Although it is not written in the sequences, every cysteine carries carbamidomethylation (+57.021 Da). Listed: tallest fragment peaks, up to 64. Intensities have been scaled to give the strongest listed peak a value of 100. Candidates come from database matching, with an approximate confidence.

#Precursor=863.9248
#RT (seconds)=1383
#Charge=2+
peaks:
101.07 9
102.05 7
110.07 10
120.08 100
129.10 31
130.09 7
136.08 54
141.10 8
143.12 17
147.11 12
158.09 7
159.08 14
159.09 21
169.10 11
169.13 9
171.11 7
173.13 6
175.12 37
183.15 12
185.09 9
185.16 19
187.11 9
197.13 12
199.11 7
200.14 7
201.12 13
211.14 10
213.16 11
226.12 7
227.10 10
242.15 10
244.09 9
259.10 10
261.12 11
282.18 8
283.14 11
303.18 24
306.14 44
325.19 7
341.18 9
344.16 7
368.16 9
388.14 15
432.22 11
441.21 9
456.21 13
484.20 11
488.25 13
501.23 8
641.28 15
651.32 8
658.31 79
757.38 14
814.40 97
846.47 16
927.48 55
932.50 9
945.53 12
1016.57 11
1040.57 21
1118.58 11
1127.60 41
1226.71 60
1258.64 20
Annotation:
- 101.07: imm(Q)
- 102.05: imm(E)
- 120.08: imm(F)
- 136.08: imm(Y)
- 143.12: IG-CO internal
- 158.09: y1-NH3
- 159.08: b2
- 169.13: VP-CO internal
- 171.11: IG internal
- 173.13: SL-CO internal
- 175.12: y1
- 197.13: VP internal
- 199.11: PE-CO internal
- 201.12: SL internal
- 227.10: PE internal
- 303.18: y2
- 306.14: b3
- 368.16: GFY internal
- 432.22: y3
- 484.20: PEEQ internal
- 641.28: y5-NH3
- 658.31: y5
- 757.38: y6
- 814.40: y7
- 927.48: y8
- 1040.57: y9
- 1127.60: y10
- 1258.64: y11
Proposed peptide: TGFYMSLIGVPEEQR, probability 99%
Modifications: none; Formula: C77H119N19O24S; Calculated monoisotopic mass: 1725.8396 Da; Mass error: -2.6 ppm; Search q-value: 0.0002

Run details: The peptides come from proteins digested with trypsin. Fragmentation by HCD; spectra measured on Q Exactive HF.